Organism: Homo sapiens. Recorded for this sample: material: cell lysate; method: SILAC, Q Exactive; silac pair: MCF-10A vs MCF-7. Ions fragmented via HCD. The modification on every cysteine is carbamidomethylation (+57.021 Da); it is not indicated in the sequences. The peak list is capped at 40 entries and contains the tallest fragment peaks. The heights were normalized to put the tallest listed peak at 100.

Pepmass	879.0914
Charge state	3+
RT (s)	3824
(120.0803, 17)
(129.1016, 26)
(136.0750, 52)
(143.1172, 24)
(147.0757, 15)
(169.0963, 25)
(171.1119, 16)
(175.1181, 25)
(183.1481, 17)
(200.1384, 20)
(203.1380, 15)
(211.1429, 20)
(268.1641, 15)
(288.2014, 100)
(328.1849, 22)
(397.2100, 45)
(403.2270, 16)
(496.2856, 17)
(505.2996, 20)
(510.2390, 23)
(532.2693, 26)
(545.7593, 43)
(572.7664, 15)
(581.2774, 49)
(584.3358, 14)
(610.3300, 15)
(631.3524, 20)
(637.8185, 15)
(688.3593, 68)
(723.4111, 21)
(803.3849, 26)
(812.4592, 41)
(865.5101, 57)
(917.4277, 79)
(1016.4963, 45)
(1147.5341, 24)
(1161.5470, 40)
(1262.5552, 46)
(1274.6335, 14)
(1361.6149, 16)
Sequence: GLYGKDQQEAALVDMVNDGVEDLR
Confidence: very strong, 99%
Close rivals: nothing close
Precursor error: -2.7 ppm | Matched intensity: 64% | Protein match: Glutathione S-transferase P (GSTP1, P09211) | Protein's organism: Homo sapiens | Measured neutral mass: 2634.252 Da | Stretches of unproven order: G1-L2, Y3-E9, G19-V20
Fragment assignments: 136.08: imm Y | 143.12: a2 | 171.11: b2 | 175.12: y1 | 288.20: y2 | 328.18: internal LVD | 403.23: y3 | 510.24: b9^2+ | 532.27: y4 | 545.76: b10^2+ | 572.77: b11-NH3^2+ | 581.28: b11^2+ | 637.82: b12^2+ | 688.36: y6 | 803.38: y7 | 917.43: y8 | 1016.50: y9 | 1147.53: y10 | 1161.55: b11 | 1262.56: y11 | 1274.63: b12